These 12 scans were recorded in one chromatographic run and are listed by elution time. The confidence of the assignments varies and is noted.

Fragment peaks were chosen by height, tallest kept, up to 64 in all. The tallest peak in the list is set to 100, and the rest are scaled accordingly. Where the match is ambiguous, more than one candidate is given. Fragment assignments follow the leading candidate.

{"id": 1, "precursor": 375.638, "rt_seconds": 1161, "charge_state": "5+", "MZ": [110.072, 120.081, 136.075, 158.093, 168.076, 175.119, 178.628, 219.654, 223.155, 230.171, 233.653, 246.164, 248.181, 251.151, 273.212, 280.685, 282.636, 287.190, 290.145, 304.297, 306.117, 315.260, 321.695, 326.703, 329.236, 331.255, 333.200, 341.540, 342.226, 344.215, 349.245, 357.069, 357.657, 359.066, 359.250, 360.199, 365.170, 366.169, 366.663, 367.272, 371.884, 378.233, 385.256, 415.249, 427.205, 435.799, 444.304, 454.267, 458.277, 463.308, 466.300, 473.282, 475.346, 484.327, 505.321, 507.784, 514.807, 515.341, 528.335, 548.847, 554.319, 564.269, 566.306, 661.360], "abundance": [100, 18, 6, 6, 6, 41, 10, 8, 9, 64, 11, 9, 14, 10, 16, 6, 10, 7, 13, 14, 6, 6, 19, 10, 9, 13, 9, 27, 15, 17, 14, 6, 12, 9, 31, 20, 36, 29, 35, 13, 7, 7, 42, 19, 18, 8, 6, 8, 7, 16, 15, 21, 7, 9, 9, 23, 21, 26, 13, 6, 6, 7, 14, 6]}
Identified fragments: 367.27 = y2^2 +K[TMT6plex]K[TMT6plex], 435.80 = y3^2 +H, 484.33 = y4^2 +P, 548.85 = y5^2 +E, 344.22 = b1 +[TMT6plex]-N, 415.25 = b2 +A, 528.34 = b3 +I, 333.20 = b4^2 +H, 454.27 = b6^2 +LE, 359.25 = y1-NH3, 110.07 = immonium H, 230.17 = cleaved tag
Likeliest peptide: [TMT6plex]-NAIHLEPHK[TMT6plex]K[TMT6plex]
Probability correct: 99%
Modifications: a TMT 6/10/11-plex tag on the N-terminus, a TMT 6/10/11-plex tag on K9 and a TMT 6/10/11-plex tag on K10
Chemical formula: C77[13C]12H147N20[15N]3O20
Calculated mass: 1873.1506 Da
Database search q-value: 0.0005
Measured neutral mass: 1873.154 Da
Order not fixed by the main ion series: none

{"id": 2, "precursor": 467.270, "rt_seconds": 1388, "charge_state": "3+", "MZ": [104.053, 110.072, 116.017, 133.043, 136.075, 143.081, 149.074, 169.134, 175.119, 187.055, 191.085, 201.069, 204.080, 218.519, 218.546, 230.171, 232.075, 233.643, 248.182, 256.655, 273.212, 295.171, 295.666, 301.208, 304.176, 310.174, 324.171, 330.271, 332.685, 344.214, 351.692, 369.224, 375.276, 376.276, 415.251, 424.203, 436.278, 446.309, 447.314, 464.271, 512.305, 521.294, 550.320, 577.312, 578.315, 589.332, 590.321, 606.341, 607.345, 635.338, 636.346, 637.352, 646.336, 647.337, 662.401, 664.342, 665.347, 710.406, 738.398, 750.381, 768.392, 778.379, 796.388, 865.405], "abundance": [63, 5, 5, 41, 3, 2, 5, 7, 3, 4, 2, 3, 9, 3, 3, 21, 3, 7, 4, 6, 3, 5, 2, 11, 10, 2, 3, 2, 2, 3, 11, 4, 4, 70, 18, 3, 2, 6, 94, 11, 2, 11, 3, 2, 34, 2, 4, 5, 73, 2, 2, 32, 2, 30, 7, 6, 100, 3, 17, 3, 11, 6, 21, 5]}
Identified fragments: 175.12 = y1 +R, 369.22 = y3 +PP, 233.64 = y4^2 +P, 662.40 = y6 +PV, 344.21 = b1 +[TMT6plex]-N, 415.25 = b2 +A, 512.31 = b3 +P, 738.40 = b5 +PE, 710.41 = a5, 230.17 = cleaved tag
Likeliest peptide: [TMT6plex]-NAPPEPVPPPR
Probability correct: 90%
Modifications: a TMT 6/10/11-plex tag on the N-terminus
Chemical formula: C61[13C]4H103N16[15N]O17
Calculated mass: 1398.7822 Da
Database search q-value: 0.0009
Measured neutral mass: 1398.788 Da
Order not fixed by the main ion series: P4-E5, P6-V7
Probable co-eluting peptide: [TMT6plex]-AYGGSMC[Carbamidomethyl]AK[TMT6plex], charge 3, m/z 468.25; its peaks: 376.28 = y1, 447.31 = y2, 464.27 = b2, 521.29 = b3, 578.32 = b4, 607.35 = y3, 665.35 = b5, 796.39 = b6

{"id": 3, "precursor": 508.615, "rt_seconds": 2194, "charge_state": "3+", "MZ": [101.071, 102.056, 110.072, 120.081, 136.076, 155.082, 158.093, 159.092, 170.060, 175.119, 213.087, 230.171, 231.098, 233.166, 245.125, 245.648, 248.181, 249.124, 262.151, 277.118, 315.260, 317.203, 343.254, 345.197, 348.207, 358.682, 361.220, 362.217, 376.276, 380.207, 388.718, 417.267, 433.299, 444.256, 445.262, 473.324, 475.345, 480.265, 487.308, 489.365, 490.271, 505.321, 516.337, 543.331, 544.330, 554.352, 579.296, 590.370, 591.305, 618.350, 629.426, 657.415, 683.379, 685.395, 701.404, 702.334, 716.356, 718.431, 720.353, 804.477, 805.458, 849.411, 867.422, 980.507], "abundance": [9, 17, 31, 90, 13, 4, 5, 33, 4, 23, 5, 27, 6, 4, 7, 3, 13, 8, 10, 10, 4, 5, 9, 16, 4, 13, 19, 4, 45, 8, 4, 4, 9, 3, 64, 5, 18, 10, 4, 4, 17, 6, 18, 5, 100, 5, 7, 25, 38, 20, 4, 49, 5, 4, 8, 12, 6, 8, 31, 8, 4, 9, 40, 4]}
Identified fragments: 175.12 = y1 +R, 262.15 = y2 +S, 361.22 = y3 +V, 720.35 = y6 +ETE, 867.42 = y7 +F, 980.51 = y8 +L, 317.20 = b1 +[TMT6plex]-S, 445.26 = b2 +Q, 544.33 = b3 +V, 657.42 = b4 +L, 804.48 = b5 +F, 158.09 = y1-NH3, 245.13 = y2-NH3, 849.41 = y7-H2O, 417.27 = a2, 516.34 = a3, 213.09 = int. ET-H2O, 231.10 = int. ET, 249.12 = int. FE-CO, 277.12 = int. FE, 101.07 = immonium Q, 102.06 = immonium E, 120.08 = immonium F, 230.17 = cleaved tag
Likeliest peptide: [TMT6plex]-SQVLFETEVSR
Probability correct: 99%
Modifications: a TMT 6/10/11-plex tag on the N-terminus
Chemical formula: C64[13C]4H111N16[15N]O22
Calculated mass: 1522.8194 Da
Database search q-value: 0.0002
Measured neutral mass: 1522.823 Da
Order not fixed by the main ion series: E6-E8

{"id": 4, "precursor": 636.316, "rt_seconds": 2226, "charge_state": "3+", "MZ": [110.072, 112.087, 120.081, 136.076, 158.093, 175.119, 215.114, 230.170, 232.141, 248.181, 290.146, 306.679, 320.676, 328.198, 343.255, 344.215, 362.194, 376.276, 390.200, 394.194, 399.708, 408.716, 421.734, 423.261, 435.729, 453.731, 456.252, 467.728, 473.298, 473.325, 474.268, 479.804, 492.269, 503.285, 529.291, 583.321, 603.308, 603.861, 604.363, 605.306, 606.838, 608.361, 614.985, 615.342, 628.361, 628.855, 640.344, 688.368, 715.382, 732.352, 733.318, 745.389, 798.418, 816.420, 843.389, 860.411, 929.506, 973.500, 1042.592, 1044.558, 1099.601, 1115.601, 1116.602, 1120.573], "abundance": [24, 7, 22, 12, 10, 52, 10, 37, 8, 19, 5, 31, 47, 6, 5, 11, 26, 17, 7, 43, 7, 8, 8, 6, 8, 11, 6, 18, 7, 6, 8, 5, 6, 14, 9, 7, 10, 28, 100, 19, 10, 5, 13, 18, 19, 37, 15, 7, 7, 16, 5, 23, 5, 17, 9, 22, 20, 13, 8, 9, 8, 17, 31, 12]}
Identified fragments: 175.12 = y1 +R, 290.15 = y2 +D, 474.27 = y4 +AI, 603.31 = y5 +E, 732.35 = y6 +E, 860.41 = y7 +Q, 973.50 = y8 +L, 1120.57 = y9 +F, 390.20 = b1 +[TMT6plex]-C[Carbamidomethyl], 503.29 = b2 +L, 640.34 = b3 +H, 320.68 = b3^2, 394.19 = b4^2 +M[Oxidation], 467.73 = b5^2 +F, 158.09 = y1-NH3, 456.25 = y4-H2O, 843.39 = y7-NH3, 614.99 = prec-CH4SO^3, 110.07 = immonium H, 112.09 = immonium R-NH3, 120.08 = immonium F, 230.17 = cleaved tag
Likeliest peptide: [TMT6plex]-C[Carbamidomethyl]LHM[Oxidation]FLQEEAIDR
Probability correct: 99%
Modifications: a TMT 6/10/11-plex tag on the N-terminus, carbamidomethylation on C1 and oxidation on M4
Chemical formula: C79[13C]4H132N21[15N]O25S2
Calculated mass: 1905.9280 Da
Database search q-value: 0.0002
Measured neutral mass: 1905.926 Da
Order not fixed by the main ion series: A10-I11

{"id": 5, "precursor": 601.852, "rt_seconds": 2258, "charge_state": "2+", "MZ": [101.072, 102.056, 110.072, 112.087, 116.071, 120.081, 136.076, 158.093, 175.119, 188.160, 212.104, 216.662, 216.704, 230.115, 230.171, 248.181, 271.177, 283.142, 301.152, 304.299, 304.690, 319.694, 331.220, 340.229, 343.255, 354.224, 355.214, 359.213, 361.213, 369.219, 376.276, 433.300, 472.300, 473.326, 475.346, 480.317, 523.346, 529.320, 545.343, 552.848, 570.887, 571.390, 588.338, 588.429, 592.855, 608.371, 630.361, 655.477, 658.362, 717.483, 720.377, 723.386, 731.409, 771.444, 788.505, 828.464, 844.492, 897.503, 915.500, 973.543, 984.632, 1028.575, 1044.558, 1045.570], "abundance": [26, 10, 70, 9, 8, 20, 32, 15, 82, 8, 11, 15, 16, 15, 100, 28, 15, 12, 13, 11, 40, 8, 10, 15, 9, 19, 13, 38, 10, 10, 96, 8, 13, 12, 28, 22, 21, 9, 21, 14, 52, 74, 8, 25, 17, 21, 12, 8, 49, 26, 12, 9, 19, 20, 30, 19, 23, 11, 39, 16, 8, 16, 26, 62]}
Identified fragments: 175.12 = y1 +R, 545.34 = y5, 731.41 = y7 +GE, 844.49 = y8 +L, 359.21 = b1 +[TMT6plex]-E, 472.30 = b2 +L, 529.32 = b3 +G, 658.36 = b4 +E, 771.44 = b5 +L, 828.46 = b6 +G, 915.50 = b7 +S, 1028.58 = b8 +L, 158.09 = y1-NH3, 271.18 = y2-NH3, 897.50 = b7-H2O, 331.22 = a1, 592.86 = prec-H2O^2, 102.06 = immonium E, 112.09 = immonium R-NH3, 230.17 = cleaved tag
Likeliest peptide: [TMT6plex]-ELGELGSLR
Probability correct: 99%
Modifications: a TMT 6/10/11-plex tag on the N-terminus
Chemical formula: C49[13C]4H92N13[15N]O17
Calculated mass: 1201.6869 Da
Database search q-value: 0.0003
Measured neutral mass: 1201.689 Da
Order not fixed by the main ion series: none

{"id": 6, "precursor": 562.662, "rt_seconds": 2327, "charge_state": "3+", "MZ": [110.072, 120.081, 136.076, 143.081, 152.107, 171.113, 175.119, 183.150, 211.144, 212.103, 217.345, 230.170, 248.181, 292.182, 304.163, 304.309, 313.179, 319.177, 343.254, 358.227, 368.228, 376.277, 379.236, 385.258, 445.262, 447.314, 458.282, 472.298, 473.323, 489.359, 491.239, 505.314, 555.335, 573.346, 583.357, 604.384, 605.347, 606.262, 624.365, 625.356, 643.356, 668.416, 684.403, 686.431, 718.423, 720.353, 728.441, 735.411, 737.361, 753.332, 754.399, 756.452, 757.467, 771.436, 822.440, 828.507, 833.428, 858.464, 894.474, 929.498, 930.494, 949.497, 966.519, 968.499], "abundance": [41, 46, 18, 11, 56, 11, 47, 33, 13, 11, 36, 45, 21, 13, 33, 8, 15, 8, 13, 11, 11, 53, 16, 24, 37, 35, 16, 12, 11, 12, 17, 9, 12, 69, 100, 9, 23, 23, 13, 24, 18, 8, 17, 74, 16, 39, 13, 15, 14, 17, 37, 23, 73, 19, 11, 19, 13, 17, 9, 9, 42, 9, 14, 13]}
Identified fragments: 175.12 = y1 +R, 385.26 = y3 +PI, 583.36 = y5 +PT, 292.18 = y5^2, 684.40 = y6 +T, 771.44 = y7 +S, 858.46 = y8 +S, 929.50 = y9 +A, 343.25 = b1 +[TMT6plex]-I, 472.30 = b2 +E, 573.35 = b3 +T, 686.43 = b4 +I, 757.47 = b5 +A, 828.51 = b6 +A, 368.23 = y3-NH3, 555.34 = b3-H2O, 668.42 = b4-H2O, 230.17 = cleaved tag
Likeliest peptide: [TMT6plex]-IETIAASSTPTPIR
Probability correct: 99%
Modifications: a TMT 6/10/11-plex tag on the N-terminus
Chemical formula: C71[13C]4H129N18[15N]O24
Calculated mass: 1684.9562 Da
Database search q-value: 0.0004
Measured neutral mass: 1684.964 Da
Order not fixed by the main ion series: P10-T11, P12-I13

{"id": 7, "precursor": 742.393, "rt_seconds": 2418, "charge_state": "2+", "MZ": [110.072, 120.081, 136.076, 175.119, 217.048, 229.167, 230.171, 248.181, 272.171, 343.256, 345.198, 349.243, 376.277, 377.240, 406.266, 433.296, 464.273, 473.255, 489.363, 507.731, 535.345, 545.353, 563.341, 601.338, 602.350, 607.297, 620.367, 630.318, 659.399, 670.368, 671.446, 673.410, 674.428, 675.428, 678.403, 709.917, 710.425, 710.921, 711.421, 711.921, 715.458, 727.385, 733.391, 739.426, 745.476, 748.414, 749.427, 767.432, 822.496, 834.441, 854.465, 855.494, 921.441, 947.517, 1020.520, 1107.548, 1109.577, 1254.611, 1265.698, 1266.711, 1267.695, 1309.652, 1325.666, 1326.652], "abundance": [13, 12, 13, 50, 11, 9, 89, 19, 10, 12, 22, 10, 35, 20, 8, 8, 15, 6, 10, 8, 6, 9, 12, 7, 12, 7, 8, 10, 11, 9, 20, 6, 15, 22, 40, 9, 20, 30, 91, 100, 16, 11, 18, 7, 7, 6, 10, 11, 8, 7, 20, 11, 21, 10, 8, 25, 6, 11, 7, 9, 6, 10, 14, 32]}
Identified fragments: 175.12 = y1 +R, 630.32 = y6, 921.44 = y9 +GFS, 1020.52 = y10 +V, 1107.55 = y11 +S, 377.24 = b1 +[TMT6plex]-F, 464.27 = b2 +S, 563.34 = b3 +V, 620.37 = b4 +G, 767.43 = b5 +F, 854.47 = b6 +S, 1109.58 = b9 +PAS, 1309.65 = b11 +AE, 602.35 = b4-H2O, 749.43 = b5-H2O, 349.24 = a1, 535.35 = a3, 733.39 = prec-H2O^2, 120.08 = immonium F, 230.17 = cleaved tag
Likeliest peptide: [TMT6plex]-FSVGFSPASAER
Probability correct: 99%
Modifications: a TMT 6/10/11-plex tag on the N-terminus
Chemical formula: C64[13C]4H103N16[15N]O20
Calculated mass: 1482.7670 Da
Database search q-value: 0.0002
Measured neutral mass: 1482.771 Da
Order not fixed by the main ion series: P7-S9, A10-E11

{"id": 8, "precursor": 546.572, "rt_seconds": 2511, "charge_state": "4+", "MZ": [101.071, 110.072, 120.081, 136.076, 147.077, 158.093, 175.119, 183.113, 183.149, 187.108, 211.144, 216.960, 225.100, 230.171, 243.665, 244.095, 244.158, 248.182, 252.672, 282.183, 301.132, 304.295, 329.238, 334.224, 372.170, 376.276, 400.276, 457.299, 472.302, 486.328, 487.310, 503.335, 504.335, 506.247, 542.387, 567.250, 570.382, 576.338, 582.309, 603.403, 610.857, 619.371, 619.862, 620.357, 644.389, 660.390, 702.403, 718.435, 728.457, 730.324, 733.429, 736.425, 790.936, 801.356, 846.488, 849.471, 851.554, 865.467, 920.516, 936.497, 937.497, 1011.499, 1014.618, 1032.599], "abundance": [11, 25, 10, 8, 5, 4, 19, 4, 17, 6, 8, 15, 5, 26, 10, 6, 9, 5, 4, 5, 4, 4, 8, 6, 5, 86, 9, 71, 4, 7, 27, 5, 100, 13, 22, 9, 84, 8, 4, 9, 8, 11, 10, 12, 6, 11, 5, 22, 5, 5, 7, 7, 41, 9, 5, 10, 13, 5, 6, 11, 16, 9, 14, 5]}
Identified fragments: 376.28 = y1 +K[TMT6plex], 504.34 = y2 +Q, 252.67 = y2^2, 603.40 = y3 +V, 718.44 = y4 +D, 846.49 = y5 +Q, 1032.60 = y7 +SV, 329.24 = b1 +[TMT6plex]-V, 400.28 = b2 +A, 457.30 = b3 +G, 570.38 = b4 +I, 851.55 = b7 +PLA, 1014.62 = b8 +Y, 576.34 = b9^2 +H, 619.86 = b10^2 +S, 733.43 = b12^2 +VQ, 790.94 = b13^2 +D, 486.33 = y2-H2O, 487.31 = y2-NH3, 244.16 = y2-NH3^2, 610.86 = b10-H2O^2, 660.39 = b11-H2O^2, 542.39 = a4, 183.15 = int. IP-CO, 187.11 = int. SV, 211.14 = int. IP, 225.10 = int. HS, 244.10 = int. QD, 282.18 = int. PLA, 301.13 = int. YH, 372.17 = int. AYH, 101.07 = immonium Q, 110.07 = immonium H, 136.08 = immonium Y, 230.17 = cleaved tag
Likeliest peptide: [TMT6plex]-VAGIPLAYHSVQDVQK[TMT6plex]
Probability correct: 99%
Modifications: a TMT 6/10/11-plex tag on the N-terminus and a TMT 6/10/11-plex tag on K16
Chemical formula: C94[13C]8H165N23[15N]2O27
Calculated mass: 2182.2516 Da
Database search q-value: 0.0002
Measured neutral mass: 2182.259 Da
Order not fixed by the main ion series: P5-A7

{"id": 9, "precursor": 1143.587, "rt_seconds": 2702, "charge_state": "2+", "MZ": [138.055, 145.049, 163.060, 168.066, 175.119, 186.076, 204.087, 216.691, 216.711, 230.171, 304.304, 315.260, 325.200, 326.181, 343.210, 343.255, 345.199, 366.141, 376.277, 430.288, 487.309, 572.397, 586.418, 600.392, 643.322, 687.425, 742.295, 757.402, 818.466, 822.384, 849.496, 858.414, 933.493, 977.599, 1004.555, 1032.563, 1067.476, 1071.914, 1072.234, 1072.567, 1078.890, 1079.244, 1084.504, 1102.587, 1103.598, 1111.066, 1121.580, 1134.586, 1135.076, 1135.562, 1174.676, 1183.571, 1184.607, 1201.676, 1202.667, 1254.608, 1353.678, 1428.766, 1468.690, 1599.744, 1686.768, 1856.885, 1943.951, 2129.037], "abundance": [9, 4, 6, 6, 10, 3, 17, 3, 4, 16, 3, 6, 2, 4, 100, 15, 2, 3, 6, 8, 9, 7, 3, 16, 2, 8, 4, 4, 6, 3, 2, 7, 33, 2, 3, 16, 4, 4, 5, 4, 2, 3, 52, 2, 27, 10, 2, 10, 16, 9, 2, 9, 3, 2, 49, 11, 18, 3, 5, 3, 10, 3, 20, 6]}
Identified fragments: 175.12 = y1 +R, 343.21 = y3 +PA, 643.32 = y6 +GQD, 858.41 = y8 +NT, 1084.50 = y10 +PE, 1183.57 = y11 +V, 1254.61 = y12 +A, 1353.68 = y13 +V, 1599.74 = y15 +MD, 1686.77 = y16 +S, 1856.89 = y18 +GI, 343.26 = b1 +[TMT6plex]-L, 430.29 = b2 +S, 487.31 = b3 +G, 600.39 = b4 +I, 687.43 = b5 +S, 818.47 = b6 +M, 933.49 = b7 +D, 1032.56 = b8 +V, 1103.60 = b9 +A, 1202.67 = b10 +V, 1428.77 = b12 +PE, 1943.95 = b17, 325.20 = y3-H2O, 326.18 = y3-NH3, 1067.48 = y10-NH3, 315.26 = a1, 572.40 = a4, 1174.68 = a10, 1134.59 = prec-H2O^2, 1135.08 = prec-NH3^2, 230.17 = cleaved tag
Likeliest peptide: [TMT6plex]-LSGISMDVAVPENTGQDPAR
Probability correct: 99%
Modifications: a TMT 6/10/11-plex tag on the N-terminus
Chemical formula: C93[13C]4H161N26[15N]O34S
Calculated mass: 2285.1525 Da
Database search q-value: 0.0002
Measured neutral mass: 2285.159 Da
Order not fixed by the main ion series: P11-E12, N13-T14, G15-D17, P18-A19

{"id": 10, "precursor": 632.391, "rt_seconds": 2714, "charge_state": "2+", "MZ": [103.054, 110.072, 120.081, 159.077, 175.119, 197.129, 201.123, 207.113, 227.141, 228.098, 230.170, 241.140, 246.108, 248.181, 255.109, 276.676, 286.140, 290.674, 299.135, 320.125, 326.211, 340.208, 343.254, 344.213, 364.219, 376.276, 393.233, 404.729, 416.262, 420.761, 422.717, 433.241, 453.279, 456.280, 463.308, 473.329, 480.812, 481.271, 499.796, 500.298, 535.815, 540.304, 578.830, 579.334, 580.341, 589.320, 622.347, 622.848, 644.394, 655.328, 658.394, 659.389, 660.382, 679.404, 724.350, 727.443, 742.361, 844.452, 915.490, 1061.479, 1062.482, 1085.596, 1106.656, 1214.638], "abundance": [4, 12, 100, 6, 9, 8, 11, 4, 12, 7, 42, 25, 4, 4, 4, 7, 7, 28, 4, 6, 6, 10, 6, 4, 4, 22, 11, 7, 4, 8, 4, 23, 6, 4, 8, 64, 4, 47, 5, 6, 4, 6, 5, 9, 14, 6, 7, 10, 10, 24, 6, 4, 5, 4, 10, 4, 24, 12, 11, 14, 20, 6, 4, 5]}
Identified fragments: 376.28 = y1 +K[TMT6plex], 463.31 = y2 +S, 343.25 = b1 +[TMT6plex]-L, 589.32 = b3 +MD, 456.28 = b2-H2O, 230.17 = cleaved tag
Likeliest peptide: [TMT6plex]-LMDVISK[TMT6plex]
Probability correct: 90%
Modifications: a TMT 6/10/11-plex tag on the N-terminus and a TMT 6/10/11-plex tag on K7
Chemical formula: C51[13C]8H104N10[15N]2O15S
Calculated mass: 1262.7674 Da
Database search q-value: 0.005
Measured neutral mass: 1262.767 Da
Order not fixed by the main ion series: M2-D3, V4-I5

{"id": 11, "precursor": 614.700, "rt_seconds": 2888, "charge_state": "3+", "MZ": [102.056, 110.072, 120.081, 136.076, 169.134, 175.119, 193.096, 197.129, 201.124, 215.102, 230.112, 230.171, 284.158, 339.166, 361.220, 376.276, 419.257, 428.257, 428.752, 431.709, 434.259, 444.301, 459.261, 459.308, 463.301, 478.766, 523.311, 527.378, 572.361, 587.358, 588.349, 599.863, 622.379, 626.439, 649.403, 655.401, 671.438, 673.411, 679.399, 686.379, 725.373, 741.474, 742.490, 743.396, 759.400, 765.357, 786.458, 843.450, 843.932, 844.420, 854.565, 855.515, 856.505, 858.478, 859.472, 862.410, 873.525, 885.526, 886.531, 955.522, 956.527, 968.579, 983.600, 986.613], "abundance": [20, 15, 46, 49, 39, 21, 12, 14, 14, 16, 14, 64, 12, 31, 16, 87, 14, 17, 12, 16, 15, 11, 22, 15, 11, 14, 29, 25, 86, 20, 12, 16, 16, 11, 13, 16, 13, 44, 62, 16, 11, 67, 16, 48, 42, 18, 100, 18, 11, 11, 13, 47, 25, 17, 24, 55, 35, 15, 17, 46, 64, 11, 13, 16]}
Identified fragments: 376.28 = y1 +K[TMT6plex], 523.31 = y2 +M[Oxidation], 686.38 = y3 +Y, 743.40 = y4 +G, 444.30 = b2 +[TMT6plex]-TL, 572.36 = b3 +Q, 673.41 = b4 +T, 873.53 = b6 +IS, 986.61 = b7 +L, 622.38 = y3-CH4SO, 679.40 = y4-CH4SO, 655.40 = b4-H2O, 855.52 = b6-H2O, 856.51 = b6-NH3, 136.08 = immonium Y, 230.17 = cleaved tag
Likeliest peptide: [TMT6plex]-TLQTISLLGYM[Oxidation]K[TMT6plex]
Probability correct: 99%
Modifications: a TMT 6/10/11-plex tag on the N-terminus, oxidation on M11 and a TMT 6/10/11-plex tag on K12
Chemical formula: C78[13C]8H146N16[15N]2O23S
Calculated mass: 1841.0738 Da
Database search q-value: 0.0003
Measured neutral mass: 1841.078 Da
Order not fixed by the main ion series: T1-L2, I5-S6
Probable co-eluting peptide: [TMT6plex]-AILVDLEPGTMDSVR, charge 3, m/z 615.67; its peaks: 175.12 = y1, 361.22 = y3, 527.38 = b3, 741.47 = b5, 765.36 = y7, 862.41 = y8, 983.60 = b7

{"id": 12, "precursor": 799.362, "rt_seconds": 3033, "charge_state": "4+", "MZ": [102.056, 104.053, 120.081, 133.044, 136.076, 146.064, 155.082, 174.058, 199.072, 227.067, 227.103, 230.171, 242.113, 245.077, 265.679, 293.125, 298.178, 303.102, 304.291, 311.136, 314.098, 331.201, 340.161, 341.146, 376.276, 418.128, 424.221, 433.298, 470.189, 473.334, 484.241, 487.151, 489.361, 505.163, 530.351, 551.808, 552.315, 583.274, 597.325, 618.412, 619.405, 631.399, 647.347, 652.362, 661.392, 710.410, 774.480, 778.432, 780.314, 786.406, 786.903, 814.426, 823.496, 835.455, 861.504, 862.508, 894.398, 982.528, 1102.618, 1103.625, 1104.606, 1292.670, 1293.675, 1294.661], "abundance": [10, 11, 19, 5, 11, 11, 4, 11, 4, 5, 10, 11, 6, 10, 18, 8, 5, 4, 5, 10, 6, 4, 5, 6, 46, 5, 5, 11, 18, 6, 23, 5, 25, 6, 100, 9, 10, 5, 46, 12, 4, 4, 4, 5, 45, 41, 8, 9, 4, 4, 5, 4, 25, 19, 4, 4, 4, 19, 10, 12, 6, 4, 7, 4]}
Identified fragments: 376.28 = y1 +K[TMT6plex], 489.36 = y2 +L, 778.43 = y4 +C[Carbamidomethyl]E, 835.46 = y5 +G, 982.53 = y6 +F, 174.06 = b1 +[Acetyl]-M, 303.10 = b2 +E, 418.13 = b3 +D, 505.16 = b4 +S, 487.15 = b4-H2O, 146.06 = a1, 298.18 = int. SPL, 340.16 = int. PQN, 424.22 = int. YLF, 102.06 = immonium E, 104.05 = immonium M, 120.08 = immonium F, 133.04 = immonium C(cam), 136.08 = immonium Y, 230.17 = cleaved tag
Likeliest peptide: [Acetyl]-MEDSMDM[Oxidation]DMSPLRPQNYLFGC[Carbamidomethyl]ELK[TMT6plex]
Probability correct: 35%
Close rivals: [Acetyl]-MEDSMDMDM[Oxidation]SPLRPQNYLFGC[Carbamidomethyl]ELK[TMT6plex] (confidence 30%); [Acetyl]-MEDSM[Oxidation]DMDMSPLRPQNYLFGC[Carbamidomethyl]ELK[TMT6plex] (confidence 25%)
The peaks do not settle the modification site.
Measured neutral mass: 3193.419 Da

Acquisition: The sample originates from Rattus norvegicus. The study asks how gonadotropin-releasing hormone (GnRH) stimulation changes protein abundance and protein phosphorylation in the rat adenohypophysis, in relation to FSH synthesis and secretion. Male rats received a GnRH analog (gonadorelin) or served as negative controls, three pooled replicates per group. Samples were TMT-labelled, combined, fractionated by high-pH HPLC and analysed for the proteome and an IMAC-enriched phosphoproteome. Recorded for this sample: material: adenohypophysis; multiplexed conditions: negative control and GnRH (gonadorelin) treated. Protease for the digest: trypsin. Acquisition details: instrument Q Exactive HF, fragmentation HCD.